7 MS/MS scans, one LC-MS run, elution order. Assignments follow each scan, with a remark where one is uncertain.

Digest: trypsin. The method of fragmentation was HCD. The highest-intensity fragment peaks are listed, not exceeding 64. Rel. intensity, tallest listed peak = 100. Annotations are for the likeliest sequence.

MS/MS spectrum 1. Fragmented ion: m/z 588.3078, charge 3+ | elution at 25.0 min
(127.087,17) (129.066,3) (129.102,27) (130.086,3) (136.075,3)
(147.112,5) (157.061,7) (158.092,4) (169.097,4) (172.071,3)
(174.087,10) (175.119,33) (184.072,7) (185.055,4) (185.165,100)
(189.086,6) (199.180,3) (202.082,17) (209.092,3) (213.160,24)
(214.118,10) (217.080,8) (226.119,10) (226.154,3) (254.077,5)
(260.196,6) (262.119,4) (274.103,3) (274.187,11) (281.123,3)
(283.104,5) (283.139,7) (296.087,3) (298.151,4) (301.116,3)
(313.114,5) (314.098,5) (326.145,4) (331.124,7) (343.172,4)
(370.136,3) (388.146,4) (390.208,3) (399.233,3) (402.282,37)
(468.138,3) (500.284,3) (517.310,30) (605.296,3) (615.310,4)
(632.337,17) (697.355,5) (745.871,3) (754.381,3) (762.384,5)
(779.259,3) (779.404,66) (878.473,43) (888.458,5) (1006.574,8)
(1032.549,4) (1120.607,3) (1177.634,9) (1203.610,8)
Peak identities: nothing assigned
Best hit: no peptide assigned

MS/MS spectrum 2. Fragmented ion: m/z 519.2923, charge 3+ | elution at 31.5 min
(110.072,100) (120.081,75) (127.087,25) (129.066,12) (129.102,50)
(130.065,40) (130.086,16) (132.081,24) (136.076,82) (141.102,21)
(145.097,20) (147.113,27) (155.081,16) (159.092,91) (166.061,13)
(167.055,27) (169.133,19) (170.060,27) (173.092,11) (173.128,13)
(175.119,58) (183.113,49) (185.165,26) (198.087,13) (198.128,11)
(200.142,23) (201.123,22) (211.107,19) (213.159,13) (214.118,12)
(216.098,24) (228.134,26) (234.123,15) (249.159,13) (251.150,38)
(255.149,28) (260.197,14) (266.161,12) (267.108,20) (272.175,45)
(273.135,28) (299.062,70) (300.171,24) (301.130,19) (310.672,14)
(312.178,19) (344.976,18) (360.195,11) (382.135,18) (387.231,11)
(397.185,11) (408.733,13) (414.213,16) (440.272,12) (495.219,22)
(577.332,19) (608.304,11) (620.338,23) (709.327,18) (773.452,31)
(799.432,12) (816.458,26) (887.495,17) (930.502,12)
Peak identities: {"Imm-H": 110.07, "Imm-W": 159.09, "y1": 175.12, "b2": 228.13, "y6": 816.46, "y4": 620.34, "a2": 200.14, "b2-17": 211.11, "y2": 312.18, "b3": 414.21, "y4^2+": 310.67, "y6^2+": 408.73, "y7": 930.50, "y6-17": 799.43, "b3-17": 397.19}
Best hit: INWLVNPVHK[Carbamyl]HR (60%)

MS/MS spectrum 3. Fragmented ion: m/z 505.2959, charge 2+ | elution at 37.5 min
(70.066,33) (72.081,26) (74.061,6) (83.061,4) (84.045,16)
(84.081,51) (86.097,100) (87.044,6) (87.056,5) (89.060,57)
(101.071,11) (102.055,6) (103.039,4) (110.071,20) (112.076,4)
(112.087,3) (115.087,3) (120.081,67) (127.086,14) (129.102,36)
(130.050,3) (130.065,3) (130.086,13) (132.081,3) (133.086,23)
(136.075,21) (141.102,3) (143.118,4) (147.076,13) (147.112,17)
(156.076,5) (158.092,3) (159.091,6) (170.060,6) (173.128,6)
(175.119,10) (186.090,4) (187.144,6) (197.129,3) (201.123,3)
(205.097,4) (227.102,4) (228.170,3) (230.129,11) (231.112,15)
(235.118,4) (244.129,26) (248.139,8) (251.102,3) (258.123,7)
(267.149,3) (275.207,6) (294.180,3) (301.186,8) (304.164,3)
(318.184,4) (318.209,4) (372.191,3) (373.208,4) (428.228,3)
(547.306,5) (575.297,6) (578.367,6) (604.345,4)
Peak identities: nothing assigned
Best hit: unidentified

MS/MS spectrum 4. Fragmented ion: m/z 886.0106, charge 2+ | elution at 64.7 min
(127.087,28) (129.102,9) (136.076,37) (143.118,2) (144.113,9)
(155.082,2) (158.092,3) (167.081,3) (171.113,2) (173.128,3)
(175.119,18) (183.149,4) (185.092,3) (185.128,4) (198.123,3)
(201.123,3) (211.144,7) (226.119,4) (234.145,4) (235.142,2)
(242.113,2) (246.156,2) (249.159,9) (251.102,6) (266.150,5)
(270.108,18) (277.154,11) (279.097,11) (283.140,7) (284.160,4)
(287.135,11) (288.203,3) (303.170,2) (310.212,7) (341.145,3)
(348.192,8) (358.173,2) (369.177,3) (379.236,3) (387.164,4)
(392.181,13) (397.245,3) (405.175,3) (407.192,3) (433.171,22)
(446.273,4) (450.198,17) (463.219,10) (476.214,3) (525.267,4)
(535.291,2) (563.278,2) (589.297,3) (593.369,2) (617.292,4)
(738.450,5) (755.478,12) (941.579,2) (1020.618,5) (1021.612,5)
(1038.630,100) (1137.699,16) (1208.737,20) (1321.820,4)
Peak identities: {"y10": 1038.63, "Imm-Y": 136.08, "b3-17": 433.17, "y12": 1208.74, "y1": 175.12, "b2-17": 270.11, "b3": 450.20, "y11": 1137.70, "DYL internal": 392.18, "y7": 755.48, "YL internal": 277.15, "DY internal": 279.10, "b2": 287.14, "DYLA internal": 463.22, "a1": 144.11, "YL-28 internal": 249.16, "YLA internal": 348.19, "PL internal": 211.14, "VPL internal": 310.21, "DY-28 internal": 251.10, "VPS-18 internal": 266.15, "y10-17": 1021.61, "y10-18": 1020.62, "y7-17": 738.45, "y4": 446.27, "y13": 1321.82, "b5-17": 617.29, "VPS internal": 284.16, "LA internal": 185.13, "PL-28 internal": 183.15, "y1-17": 158.09, "SL-28 internal": 173.13, "SVPL internal": 397.25, "PS internal": 185.09, "PS-18 internal": 167.08, "SL internal": 201.12, "AV internal": 171.11, "y9": 941.58, "b4": 563.28, "y2": 246.16, "a4": 535.29, "AV-28 internal": 143.12, "PSVPLV internal": 593.37}
Best hit: K[Carbamyl]DYLAVPSVPLVSLAR (85%) or [Carbamyl]-KDYLAVPSVPLVSLAR (5%)

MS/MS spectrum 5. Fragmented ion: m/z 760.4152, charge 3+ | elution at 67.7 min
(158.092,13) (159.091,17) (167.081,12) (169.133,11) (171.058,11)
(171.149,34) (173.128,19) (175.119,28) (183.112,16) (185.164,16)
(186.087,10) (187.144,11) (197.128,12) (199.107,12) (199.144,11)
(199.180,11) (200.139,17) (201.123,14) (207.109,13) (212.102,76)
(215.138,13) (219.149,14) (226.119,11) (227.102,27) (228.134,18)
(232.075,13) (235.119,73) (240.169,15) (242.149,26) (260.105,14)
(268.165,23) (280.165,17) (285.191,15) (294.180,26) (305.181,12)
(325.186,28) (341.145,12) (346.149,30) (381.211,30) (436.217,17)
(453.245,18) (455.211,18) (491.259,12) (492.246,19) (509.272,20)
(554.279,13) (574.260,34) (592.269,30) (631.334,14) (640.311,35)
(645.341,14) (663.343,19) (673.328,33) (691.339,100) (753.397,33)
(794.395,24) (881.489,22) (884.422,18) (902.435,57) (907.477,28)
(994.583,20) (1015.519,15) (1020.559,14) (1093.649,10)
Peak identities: nothing assigned
Best hit: not identified

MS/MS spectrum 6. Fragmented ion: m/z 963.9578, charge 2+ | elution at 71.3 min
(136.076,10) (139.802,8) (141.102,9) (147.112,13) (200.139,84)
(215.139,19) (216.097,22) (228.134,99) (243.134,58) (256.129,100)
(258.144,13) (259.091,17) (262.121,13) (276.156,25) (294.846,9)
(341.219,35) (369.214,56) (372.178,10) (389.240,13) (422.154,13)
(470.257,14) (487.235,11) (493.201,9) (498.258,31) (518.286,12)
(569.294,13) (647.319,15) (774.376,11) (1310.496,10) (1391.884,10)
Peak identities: {"b2": 256.13, "a2": 228.13, "LE internal": 243.13, "b3": 369.21, "a3": 341.22, "b4": 498.26, "y2": 276.16, "NT internal": 216.10, "LE-28 internal": 215.14, "EE internal": 259.09, "y5": 647.32, "FN internal": 262.12, "y2-18": 258.14, "YEE internal": 422.15, "b5": 569.29, "y1": 147.11, "y3": 389.24, "y4": 518.29, "Imm-Y": 136.08, "EEI internal": 372.18}
Best hit: [Formyl]-NILEAAFNTDYEEIEK (85%)

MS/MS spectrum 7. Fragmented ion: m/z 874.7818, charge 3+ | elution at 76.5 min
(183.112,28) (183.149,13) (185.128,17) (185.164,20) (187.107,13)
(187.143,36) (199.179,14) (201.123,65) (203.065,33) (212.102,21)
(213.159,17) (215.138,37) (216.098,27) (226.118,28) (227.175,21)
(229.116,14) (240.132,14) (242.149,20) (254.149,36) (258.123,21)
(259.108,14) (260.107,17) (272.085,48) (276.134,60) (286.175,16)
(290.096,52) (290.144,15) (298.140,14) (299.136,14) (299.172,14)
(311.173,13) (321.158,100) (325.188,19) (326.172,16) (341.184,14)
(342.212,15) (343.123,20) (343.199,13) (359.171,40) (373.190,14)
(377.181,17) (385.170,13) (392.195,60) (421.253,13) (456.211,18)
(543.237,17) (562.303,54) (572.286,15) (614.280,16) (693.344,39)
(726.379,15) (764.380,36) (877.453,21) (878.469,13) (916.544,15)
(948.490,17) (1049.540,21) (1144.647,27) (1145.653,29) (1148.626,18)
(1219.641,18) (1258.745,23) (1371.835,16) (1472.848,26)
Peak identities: {"y2": 321.16, "y3": 392.20, "y5": 562.30, "b3": 290.10, "b3-18": 272.09, "LAC[Propionamide] internal": 359.17, "y6": 693.34, "y7": 764.38, "b2": 203.07, "SAG internal": 216.10, "y10": 1049.54, "y8": 877.45, "GLA internal": 242.15, "y12": 1219.64, "y11": 1148.63, "b5-18": 456.21, "AMG internal": 260.11, "y9": 948.49, "b6-18": 543.24, "SVV internal": 286.18, "b7-18": 614.28, "LAMG internal": 373.19, "b4-18": 385.17}
Best hit: SDSLASAGATSVVAWAVTALAMGLAC[Propionamide]K (40%)